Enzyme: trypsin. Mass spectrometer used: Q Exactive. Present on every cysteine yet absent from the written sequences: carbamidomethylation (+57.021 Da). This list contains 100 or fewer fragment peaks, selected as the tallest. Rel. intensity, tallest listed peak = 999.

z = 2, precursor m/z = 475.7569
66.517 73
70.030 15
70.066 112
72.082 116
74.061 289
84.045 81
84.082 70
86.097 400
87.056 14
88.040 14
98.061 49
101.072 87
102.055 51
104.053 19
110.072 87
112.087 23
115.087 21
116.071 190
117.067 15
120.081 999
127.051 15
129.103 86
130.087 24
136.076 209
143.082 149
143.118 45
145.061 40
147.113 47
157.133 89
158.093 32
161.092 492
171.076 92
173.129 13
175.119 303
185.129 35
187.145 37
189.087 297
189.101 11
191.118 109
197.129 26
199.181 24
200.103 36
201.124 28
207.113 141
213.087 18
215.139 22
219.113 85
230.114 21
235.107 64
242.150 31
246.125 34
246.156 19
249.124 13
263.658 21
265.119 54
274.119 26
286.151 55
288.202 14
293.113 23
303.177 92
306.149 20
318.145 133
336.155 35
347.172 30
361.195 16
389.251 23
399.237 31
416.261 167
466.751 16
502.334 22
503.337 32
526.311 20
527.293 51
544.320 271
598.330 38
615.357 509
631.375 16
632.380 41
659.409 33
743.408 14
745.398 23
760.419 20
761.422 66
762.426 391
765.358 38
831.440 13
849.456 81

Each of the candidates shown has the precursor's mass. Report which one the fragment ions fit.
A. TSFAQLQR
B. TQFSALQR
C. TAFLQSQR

It's A: TSFAQLQR. Count the b and y ions that match: 9 for A, 5 for B and 3 for C.

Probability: 99%
Fragment annotation: F immonium at 120.08, y5 at 615.36, a2 at 161.09, L/I immonium at 86.10, y6 at 762.43, y1 at 175.12, b2 at 189.09, a1 at 74.06, y4 at 544.32, y3 at 416.26, int. SF-CO at 207.11, b3-H2O at 318.15, int. FA-CO at 191.12, y2 at 303.18, b2-H2O at 171.08, Q immonium at 101.07, int. FA at 219.11, Q-NH3 immonium at 84.05, y7 at 849.46, int. SF at 235.11, y2-NH3 at 286.15, y4-NH3 at 527.29, y5-NH3 at 598.33, int. AQ at 200.10, b3 at 336.16, y1-NH3 at 158.09, y3-NH3 at 399.24, int. QL at 242.15, int. FAQ at 347.17, R-NH3 immonium at 112.09, y6-NH3 at 745.40, y4-H2O at 526.31, prec-H2O^2 at 466.75, y7-H2O at 831.44